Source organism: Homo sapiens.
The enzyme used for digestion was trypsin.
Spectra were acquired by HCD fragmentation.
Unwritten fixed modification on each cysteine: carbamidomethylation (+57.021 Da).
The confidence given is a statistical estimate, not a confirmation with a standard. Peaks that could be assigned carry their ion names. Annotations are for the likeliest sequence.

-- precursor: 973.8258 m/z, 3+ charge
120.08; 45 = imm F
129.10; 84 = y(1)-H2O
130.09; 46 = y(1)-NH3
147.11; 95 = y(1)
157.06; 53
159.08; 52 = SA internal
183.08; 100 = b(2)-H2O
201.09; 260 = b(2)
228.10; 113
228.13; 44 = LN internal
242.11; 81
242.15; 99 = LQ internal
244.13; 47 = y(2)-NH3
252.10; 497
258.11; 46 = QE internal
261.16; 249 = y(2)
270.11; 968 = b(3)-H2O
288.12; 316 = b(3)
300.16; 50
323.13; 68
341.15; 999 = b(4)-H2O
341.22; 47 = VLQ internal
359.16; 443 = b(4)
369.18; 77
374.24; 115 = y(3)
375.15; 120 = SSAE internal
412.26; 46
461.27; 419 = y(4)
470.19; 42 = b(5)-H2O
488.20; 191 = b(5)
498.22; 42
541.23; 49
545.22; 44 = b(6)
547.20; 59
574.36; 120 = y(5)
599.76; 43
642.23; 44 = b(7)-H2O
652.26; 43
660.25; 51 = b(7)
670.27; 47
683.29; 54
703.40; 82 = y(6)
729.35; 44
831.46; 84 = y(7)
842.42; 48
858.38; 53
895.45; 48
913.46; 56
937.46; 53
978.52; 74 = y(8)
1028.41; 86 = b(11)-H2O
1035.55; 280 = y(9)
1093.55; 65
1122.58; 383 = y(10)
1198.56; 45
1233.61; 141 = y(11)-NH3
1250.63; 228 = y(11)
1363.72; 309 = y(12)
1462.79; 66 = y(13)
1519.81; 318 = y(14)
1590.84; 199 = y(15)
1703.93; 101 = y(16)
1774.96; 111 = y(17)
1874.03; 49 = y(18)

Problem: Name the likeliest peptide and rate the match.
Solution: (+42.01)-ASSAEGDEGTVVALAGVLQSGFQELSLNK
Confidence: 99%